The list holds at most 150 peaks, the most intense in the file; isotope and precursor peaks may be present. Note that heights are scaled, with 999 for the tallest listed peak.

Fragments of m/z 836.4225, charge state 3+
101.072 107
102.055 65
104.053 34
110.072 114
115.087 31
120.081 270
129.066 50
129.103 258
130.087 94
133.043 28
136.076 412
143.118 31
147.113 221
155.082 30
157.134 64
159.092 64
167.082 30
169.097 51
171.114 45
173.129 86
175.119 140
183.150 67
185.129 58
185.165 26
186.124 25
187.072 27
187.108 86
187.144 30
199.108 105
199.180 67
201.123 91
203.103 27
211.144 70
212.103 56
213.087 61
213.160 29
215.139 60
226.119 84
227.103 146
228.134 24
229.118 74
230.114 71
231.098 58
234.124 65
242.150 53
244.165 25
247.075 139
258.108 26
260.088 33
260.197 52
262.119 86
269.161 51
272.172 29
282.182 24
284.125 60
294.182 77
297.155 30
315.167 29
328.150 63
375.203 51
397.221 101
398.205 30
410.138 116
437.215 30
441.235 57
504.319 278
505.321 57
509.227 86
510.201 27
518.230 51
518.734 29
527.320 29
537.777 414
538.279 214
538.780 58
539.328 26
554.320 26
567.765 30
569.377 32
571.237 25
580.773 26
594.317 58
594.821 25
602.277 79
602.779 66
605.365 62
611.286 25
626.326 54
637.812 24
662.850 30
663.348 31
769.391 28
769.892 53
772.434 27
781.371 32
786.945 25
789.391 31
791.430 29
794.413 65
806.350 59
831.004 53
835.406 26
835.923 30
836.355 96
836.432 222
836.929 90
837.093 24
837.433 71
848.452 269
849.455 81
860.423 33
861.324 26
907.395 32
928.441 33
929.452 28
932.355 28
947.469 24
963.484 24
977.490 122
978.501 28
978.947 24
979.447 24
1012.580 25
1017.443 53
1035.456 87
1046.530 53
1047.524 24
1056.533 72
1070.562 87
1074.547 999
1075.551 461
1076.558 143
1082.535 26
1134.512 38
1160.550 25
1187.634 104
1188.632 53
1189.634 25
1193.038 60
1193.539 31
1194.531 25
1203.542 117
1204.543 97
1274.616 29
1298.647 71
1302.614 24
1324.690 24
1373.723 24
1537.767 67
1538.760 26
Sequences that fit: {"[Carbamyl]-MDYPKQTQVSVLPEGGETPLFK": "fairly confident", "MDYPK[Carbamyl]QTQVSVLPEGGETPLFK": "doubtful"}
Same sequence; the site is what is uncertain.
PTMs: carbamylation on the N-terminus
Chemical formula: C112H175N27O36S
Species: Homo sapiens
Precursor neutral mass: 2506.246 Da
Residues the ladder does not order: M1-Q6, G16-E17, P19-L20
Peak identities under the best match: y(10)+ (1074.55), y(10)+ 13C (1075.55), y(10)++ (537.78), imm(Y) (136.08), y(4)+ (504.32), imm(F) (120.08), y(8)+ (848.45), y(1)-H2O+ (129.10), y(1)+ (147.11), y(10)++ 13C (538.28), int(PE) (227.10), y(10)+ 13C2 (1076.56), y(9)+ (977.49), b(10)-H2O+ (1203.54), imm(Q) (101.07), int(TP) (199.11), y(11)+ (1187.63), b(10)-H2O+ 13C (1204.54), y(1)-NH3+ (130.09), b(8)+ (1035.46), int(VS) (187.11), b(8)-H2O++ (509.23), y(8)+ 13C (849.46), b(10)-H2O++ (602.28), y(2)+ (294.18), y(10)-H2O+ (1056.53), int(QT) (230.11), int(LP) (211.14), int(LP-CO) (183.15), b(10)-H2O++ 13C (602.78), imm(E) (102.06), int(ETP) (328.15), y(5)+ (605.37), int(ET-H2O) (213.09), int(PEG) (284.13), b(6)+ (806.35), y(10)++ 13C2 (538.78), y(11)++ (594.32), int(ET) (231.10), y(4)+ 13C (505.32), int(ETPL) (441.24), int(QT-H2O) (212.10), y(11)+ 13C (1188.63), b(8)-H2O+ (1017.44), int(VS-H2O) (169.10), b(8)++ (518.23), int(TP-CO) (171.11), imm(M) (104.05), b(7)+ (907.40), int(QVS-H2O) (297.16), b(9)++ (567.77), b(8)++ 13C (518.73), y(7)+ (791.43), int(QVS) (315.17), int(VL) (213.16), y(9)+ 13C (978.50), int(EG) (187.07), int(ET-CO) (203.10), int(VL-CO) (185.17), y(11)++ 13C (594.82), y(11)+ 13C2 (1189.63), int(PEGGET) (571.24), b(10)++ (611.29), int(QV) (228.13), y(13)+ (1373.72), b(11)-H2O+ (1302.61)

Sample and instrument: Sample: Homo sapiens. Sample conditions: material: kidney tissue; method: LC-MS/MS, Q Exactive HF. Proteins were digested with trypsin. The data were collected using HCD fragmentation.